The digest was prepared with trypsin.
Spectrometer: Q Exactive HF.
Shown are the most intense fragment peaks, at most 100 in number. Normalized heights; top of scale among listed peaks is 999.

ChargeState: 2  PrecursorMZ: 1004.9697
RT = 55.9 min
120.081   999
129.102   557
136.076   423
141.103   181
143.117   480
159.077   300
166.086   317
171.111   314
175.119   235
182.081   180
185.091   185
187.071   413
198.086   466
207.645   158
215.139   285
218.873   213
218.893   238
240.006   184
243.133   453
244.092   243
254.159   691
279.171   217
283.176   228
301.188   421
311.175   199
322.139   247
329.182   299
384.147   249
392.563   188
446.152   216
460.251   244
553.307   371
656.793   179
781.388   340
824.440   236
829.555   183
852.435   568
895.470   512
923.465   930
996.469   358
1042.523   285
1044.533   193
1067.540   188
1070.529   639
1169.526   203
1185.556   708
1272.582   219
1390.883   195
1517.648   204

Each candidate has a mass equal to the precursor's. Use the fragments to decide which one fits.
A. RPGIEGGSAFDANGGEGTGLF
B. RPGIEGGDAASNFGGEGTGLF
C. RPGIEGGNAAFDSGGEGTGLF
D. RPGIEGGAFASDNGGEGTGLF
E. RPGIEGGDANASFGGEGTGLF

Select C (RPGIEGGNAAFDSGGEGTGLF). Match counts for b and y ions: 5 for A, 5 for B, 10 for C, 5 for D and 5 for E.

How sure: very strong, 99%
Matched peaks:
| m/z | ion |
|---|---|
| 120.081 | immonium F |
| 923.465 | b10 |
| 1185.556 | b12 |
| 254.159 | b2 |
| 1070.529 | b11 |
| 852.435 | b9 |
| 895.470 | a10 |
| 553.307 | b5 |
| 996.469 | p-NH3(2+) |
| 781.388 | b8 |
| 166.086 | y1 |
| 329.182 | int. GTGL |
| 244.092 | int. EGG |
| 1272.582 | b13 |
| 279.171 | y2 |
| 311.175 | b3 |
| 656.793 | b14-NH3(2+) |